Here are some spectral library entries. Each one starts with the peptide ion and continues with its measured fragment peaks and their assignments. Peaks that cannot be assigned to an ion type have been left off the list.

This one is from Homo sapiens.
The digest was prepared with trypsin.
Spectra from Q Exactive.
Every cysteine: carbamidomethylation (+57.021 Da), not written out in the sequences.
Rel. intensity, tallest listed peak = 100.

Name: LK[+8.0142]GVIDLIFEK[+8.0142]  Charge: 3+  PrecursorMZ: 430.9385
102.055 5 E immonium
120.081 64 F immonium
137.117 100 y1-H2O
155.127 72 y1
250.200 16 b2
266.159 38 y2-H2O
270.181 7 GVI internal
284.170 33 y2
293.205 11 K[+8.0142]GV internal
307.222 5 b3
342.202 7 IDL internal
378.296 12 a4
385.208 6 GVID internal
406.291 19 b4
519.380 6 b5
544.323 26 y4
616.393 5 b6-H2O
634.401 23 b6
657.406 7 y5
747.483 6 b7
772.428 7 y6
Confidence: 99%

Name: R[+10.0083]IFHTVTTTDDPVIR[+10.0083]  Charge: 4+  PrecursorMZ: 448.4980
169.134 25 PV-CO internal
173.128 9 TV-CO internal
175.108 8 TT-CO internal
185.092 17 TT-H2O internal
185.128 70 y1
185.165 9 VI-CO internal
197.128 15 PV internal
201.124 7 TV internal
203.103 10 TT internal
213.161 7 VI internal
247.670 51 y4 2+
282.668 35 b4 2+
298.212 63 y2
324.186 54 b5-H2O 2+
333.192 60 b5 2+
373.722 12 b6-H2O 2+
382.728 12 b6 2+
397.280 69 y3
399.275 8 a3
424.245 38 b7-H2O 2+
427.269 21 b3
433.250 11 b7 2+
474.769 8 b8-H2O 2+
483.774 9 b8 2+
494.334 100 y4
564.329 31 b4
647.365 8 b5-H2O
665.377 14 b5
736.448 16 a6
764.450 19 b6
847.477 7 b7-H2O
Confidence: 99%

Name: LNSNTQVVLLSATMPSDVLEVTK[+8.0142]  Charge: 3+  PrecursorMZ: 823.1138
173.129 34 LS-CO internal
183.112 20 LS-H2O internal
185.164 8 VL-CO internal
200.140 8 a2
201.123 23 LS internal
211.109 8 b2-NH3
213.159 9 VL internal
228.135 30 b2
256.174 23 y2
296.197 18 LLS-H2O internal
300.120 39 PSD internal
314.209 8 LLS internal
315.168 11 b3
342.203 12 VLE internal
355.240 12 y3
399.188 31 PSDV internal
484.282 17 y4
498.275 11 y9 2+
597.373 25 y5
641.314 31 PSDVLE internal
739.380 11 b7-H2O
740.369 33 b7-NH3
757.393 16 b7
838.448 12 b8-H2O
839.435 25 b8-NH3
856.450 27 b8
898.495 15 y8
952.517 22 b9-NH3
969.547 22 b9
995.553 100 y9
1126.580 14 y10
1227.636 31 y11
Confidence: 99%